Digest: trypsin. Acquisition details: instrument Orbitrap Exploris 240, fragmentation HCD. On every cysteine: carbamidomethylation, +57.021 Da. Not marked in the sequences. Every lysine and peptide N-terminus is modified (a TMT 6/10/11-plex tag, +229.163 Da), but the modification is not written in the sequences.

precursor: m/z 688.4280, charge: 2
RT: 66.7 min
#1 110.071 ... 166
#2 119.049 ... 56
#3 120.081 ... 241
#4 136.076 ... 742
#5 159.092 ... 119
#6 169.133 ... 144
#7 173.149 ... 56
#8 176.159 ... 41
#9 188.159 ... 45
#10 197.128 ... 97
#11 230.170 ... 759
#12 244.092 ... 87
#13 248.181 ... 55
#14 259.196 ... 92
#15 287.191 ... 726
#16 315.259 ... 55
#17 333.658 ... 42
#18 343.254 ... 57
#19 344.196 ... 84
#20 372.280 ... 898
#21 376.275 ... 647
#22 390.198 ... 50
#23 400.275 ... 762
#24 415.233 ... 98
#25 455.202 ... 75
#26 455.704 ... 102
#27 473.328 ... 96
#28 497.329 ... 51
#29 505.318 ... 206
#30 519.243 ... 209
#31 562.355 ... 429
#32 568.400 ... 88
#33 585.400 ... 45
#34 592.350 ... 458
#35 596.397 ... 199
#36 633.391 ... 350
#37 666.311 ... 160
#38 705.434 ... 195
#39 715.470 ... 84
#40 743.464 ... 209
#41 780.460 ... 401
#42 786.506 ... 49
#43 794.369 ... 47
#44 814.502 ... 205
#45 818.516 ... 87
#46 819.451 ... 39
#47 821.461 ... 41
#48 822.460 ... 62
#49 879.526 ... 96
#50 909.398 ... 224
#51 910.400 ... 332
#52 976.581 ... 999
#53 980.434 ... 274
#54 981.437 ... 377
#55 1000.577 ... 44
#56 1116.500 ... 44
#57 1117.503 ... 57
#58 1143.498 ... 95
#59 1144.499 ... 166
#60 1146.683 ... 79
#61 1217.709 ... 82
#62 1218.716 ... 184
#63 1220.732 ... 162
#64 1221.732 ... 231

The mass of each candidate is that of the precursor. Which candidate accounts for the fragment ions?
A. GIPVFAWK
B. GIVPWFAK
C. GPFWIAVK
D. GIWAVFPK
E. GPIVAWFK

A - GIPVFAWK.

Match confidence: 99%
Interpreted peaks: immonium F 120.081; immonium W 159.092; internal-PV-CO 169.133; internal-PV 197.128; cleaved tag 230.170; a1 259.196; b1 287.191; internal-PVF 344.196; a2 372.280; y1 376.275; b2 400.275; internal-PVFA 415.233; b3 497.329; y2 562.355; a4 568.400; b4 596.397; y3 633.391; a5 715.470; b5 743.464; y4 780.460; a6 786.506; b6 814.502; y5 879.526; y6 976.581; b7 1000.577